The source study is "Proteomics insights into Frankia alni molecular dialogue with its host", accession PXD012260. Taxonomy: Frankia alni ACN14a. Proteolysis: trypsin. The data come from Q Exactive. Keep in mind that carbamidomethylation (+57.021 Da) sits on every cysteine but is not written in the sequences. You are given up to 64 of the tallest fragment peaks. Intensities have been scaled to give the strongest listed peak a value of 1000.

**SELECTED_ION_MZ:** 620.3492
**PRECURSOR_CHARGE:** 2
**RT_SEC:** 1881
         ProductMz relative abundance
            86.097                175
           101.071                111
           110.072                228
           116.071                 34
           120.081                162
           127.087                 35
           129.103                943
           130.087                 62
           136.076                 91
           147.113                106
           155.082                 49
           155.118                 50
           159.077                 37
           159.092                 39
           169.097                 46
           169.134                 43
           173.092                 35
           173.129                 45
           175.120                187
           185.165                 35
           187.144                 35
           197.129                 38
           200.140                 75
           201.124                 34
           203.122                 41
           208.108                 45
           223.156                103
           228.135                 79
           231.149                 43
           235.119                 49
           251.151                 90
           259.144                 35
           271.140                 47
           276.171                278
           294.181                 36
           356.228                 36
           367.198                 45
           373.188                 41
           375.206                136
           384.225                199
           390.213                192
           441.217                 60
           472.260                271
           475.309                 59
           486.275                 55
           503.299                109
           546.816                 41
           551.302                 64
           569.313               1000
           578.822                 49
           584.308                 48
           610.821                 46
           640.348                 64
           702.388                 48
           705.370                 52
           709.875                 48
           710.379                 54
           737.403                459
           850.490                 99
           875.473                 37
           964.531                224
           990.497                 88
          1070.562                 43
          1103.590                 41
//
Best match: FKNLPAPPPMK [99%]
Modified residues: none
Chemical formula: C59H94N14O13S
Backbone bonds with an ion: 9 of 10
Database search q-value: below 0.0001
From protein: Small ribosomal subunit protein bS16 (rpsP, Q0RDP2)
Location: 83-93
Species: Frankia alni
Fragment annotation: 147.113 (y1) | 375.206 (y3) | 472.260 (y4) | 569.313 (y5) | 640.348 (y6) | 737.403 (y7) | 850.490 (y8) | 964.531 (y9) | 546.816 (y10(2+)) | 276.171 (b2) | 390.213 (b3) | 503.299 (b4) | 129.103 (y1-H2O) | 130.087 (y1-NH3) | 259.144 (b2-NH3) | 373.188 (b3-NH3) | 486.275 (b4-NH3) | 169.097 (int. PA) | 200.140 (int. NL-CO) | 228.135 (int. NL) | 356.228 (int. KNL) | 86.097 (immonium L/I) | 120.081 (immonium F)